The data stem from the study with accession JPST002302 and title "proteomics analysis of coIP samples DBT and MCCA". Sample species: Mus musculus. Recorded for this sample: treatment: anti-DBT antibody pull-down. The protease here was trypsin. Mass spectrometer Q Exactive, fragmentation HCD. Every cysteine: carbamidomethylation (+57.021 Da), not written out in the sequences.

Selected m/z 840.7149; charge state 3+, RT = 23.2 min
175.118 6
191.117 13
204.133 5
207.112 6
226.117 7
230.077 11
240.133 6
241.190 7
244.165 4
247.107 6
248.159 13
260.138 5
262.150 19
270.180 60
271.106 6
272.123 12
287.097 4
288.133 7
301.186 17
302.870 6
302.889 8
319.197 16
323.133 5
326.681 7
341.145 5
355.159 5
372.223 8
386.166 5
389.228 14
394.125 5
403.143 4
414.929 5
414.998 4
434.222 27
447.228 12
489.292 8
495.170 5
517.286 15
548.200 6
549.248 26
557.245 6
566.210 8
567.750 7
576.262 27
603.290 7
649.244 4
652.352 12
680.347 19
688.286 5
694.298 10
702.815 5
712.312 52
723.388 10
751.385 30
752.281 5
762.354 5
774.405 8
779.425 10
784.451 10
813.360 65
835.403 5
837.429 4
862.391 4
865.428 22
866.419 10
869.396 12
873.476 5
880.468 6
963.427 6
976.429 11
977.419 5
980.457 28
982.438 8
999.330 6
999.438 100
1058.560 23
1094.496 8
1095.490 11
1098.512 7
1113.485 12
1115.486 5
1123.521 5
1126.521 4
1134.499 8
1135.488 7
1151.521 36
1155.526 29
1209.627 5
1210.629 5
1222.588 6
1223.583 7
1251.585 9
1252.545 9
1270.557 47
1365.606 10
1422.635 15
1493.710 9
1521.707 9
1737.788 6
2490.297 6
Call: [+42.0106]-AFKQYANDNGVDGVWTYDDATK (highly likely, 95%)
Modifications: acetylation on the N-terminus
Molecular formula: C112H158N28O39
Theoretical neutral mass: 2519.1241 Da
Precursor mass error: -0.5 ppm
Share of listed intensity explained: 60%
Protein: Immunoglobulin G-binding protein G (spg, P06654)
Observed mass: 2519.123 Da
Peak assignments:
m/z 230.077: ND internal
m/z 248.159: y2
m/z 260.138: WT-CO internal
m/z 272.123: GVD internal
m/z 287.097: DNG internal
m/z 288.133: WT internal
m/z 301.186: y3-H2O
m/z 319.197: y3
m/z 386.166: DNGV internal
m/z 394.125: YDD internal
m/z 434.222: y4
m/z 495.170: TYDD internal
m/z 517.286: b4
m/z 549.248: y5
m/z 567.750: b10-NH3++
m/z 576.262: b10++
m/z 680.347: b5
m/z 694.298: y6-H2O
m/z 702.815: b13-H2O++
m/z 712.312: y6
m/z 723.388: a6
m/z 751.385: b6
m/z 813.360: y7
m/z 837.429: a7
m/z 865.428: b7
m/z 963.427: b8-NH3
m/z 980.457: b8
m/z 999.438: y8
m/z 1094.496: b9
m/z 1098.512: y9
m/z 1123.521: a10
m/z 1134.499: b10-NH3
m/z 1151.521: b10
m/z 1155.526: y10
m/z 1252.545: y11-H2O
m/z 1270.557: y11
m/z 1365.606: b12
m/z 1422.635: b13
m/z 1493.710: a14
m/z 1521.707: b14